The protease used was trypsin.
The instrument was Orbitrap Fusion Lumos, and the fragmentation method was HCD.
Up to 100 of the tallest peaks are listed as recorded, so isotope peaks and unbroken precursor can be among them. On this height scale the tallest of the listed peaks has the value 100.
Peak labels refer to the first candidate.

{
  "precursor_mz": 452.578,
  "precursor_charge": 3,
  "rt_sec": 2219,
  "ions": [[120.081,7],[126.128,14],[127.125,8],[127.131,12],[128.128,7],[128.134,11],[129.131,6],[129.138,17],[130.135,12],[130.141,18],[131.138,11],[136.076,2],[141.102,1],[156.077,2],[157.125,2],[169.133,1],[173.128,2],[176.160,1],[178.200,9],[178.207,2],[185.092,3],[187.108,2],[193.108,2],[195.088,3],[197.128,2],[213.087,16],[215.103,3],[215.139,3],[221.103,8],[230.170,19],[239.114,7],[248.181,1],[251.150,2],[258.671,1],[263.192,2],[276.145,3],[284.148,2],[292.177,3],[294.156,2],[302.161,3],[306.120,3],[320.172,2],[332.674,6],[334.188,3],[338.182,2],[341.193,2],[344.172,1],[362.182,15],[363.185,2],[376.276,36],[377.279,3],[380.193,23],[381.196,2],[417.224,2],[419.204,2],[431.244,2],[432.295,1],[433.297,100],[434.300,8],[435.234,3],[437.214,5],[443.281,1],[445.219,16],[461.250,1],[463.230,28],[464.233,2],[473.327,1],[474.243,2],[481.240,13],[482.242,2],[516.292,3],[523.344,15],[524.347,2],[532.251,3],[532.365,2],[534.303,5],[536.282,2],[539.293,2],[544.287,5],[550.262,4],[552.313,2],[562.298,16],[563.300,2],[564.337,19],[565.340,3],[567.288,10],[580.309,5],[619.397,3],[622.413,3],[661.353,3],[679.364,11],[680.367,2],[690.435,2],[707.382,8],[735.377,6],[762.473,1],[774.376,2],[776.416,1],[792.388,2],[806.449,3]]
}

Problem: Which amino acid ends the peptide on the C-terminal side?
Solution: K, that is, lysine.

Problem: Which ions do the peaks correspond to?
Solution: 376.276 [y1], 433.297 [y2], 564.337 [y3], 679.364 [y4], 776.416 [y5], 380.193 [b3], 481.240 [b4], 580.309 [b5], 792.388 [b7], 661.353 [y4-H2O], 362.182 [b3-H2O], 463.230 [b4-H2O], 562.298 [b5-H2O], 774.376 [b7-H2O], 215.139 [a2], 552.313 [a5], 169.133 [int. VP-CO], 185.092 [int. PD-CO], 197.128 [int. VP], 213.087 [int. PD], 221.103 [int. HT-H2O], 239.114 [int. HT], 251.150 [int. IH], 320.172 [int. HTV-H2O], 338.182 [int. HTV], 435.234 [int. HTVP], 230.170 [cleaved tag], 126.128 [tag reporter], 127.125 [tag reporter], 127.131 [tag reporter], 128.128 [tag reporter], 128.134 [tag reporter], 129.131 [tag reporter], 129.138 [tag reporter], 130.135 [tag reporter], 130.141 [tag reporter], 131.138 [tag reporter], 363.185 [b3-H2O 13C], 377.279 [y1 13C], 381.196 [b3 13C], 434.300 [y2 13C], 464.233 [b4-H2O 13C], 482.242 [b4 13C], 563.300 [b5-H2O 13C], 565.340 [y3 13C], 680.367 [y4 13C]

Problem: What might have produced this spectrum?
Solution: EIHTVPDMGK(tmt) - 99%

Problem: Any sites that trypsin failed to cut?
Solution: No, none.

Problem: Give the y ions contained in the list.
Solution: y1, y2, y3, y4 and y5.

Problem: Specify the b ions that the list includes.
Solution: b3, b4, b5 and b7.

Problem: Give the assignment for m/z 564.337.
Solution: The m/z 564.337 peak is y3, meaning the last 3 residues (MGK), charge 1+.